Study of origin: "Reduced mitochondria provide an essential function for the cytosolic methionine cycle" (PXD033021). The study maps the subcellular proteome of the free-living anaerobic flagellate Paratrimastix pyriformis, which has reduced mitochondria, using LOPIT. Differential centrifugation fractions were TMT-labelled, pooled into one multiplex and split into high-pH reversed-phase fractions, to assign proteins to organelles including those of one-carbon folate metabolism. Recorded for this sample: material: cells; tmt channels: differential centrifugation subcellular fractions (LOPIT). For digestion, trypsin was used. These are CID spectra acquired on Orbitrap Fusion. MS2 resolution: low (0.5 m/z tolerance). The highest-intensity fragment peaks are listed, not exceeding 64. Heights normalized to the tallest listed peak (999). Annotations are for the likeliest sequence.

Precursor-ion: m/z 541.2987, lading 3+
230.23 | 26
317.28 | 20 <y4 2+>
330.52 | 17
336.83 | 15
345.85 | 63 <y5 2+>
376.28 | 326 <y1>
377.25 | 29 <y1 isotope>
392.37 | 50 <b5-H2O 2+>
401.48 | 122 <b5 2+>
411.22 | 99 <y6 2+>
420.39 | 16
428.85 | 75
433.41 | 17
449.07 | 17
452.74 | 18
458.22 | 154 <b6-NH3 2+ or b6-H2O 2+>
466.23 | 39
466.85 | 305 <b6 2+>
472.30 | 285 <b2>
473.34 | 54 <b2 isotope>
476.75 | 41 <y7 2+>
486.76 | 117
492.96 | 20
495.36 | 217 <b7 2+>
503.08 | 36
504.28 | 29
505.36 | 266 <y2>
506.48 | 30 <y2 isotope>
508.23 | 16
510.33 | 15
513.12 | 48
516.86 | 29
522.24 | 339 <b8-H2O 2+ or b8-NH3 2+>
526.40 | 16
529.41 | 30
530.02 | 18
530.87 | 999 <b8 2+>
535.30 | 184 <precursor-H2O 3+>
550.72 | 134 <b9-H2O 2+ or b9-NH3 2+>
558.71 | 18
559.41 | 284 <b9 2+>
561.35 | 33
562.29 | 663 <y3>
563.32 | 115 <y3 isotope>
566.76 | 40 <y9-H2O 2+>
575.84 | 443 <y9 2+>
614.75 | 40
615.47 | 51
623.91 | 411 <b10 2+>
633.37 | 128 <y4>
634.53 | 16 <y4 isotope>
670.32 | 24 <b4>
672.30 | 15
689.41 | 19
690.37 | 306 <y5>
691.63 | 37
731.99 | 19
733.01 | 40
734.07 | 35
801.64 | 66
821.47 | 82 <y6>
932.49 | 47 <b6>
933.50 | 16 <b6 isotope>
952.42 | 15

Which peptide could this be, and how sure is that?
NK(tmt)PTMMGAGEK(tmt) (99%)

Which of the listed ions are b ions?
b2, b4, b5, b6, b7, b8, b9 and b10.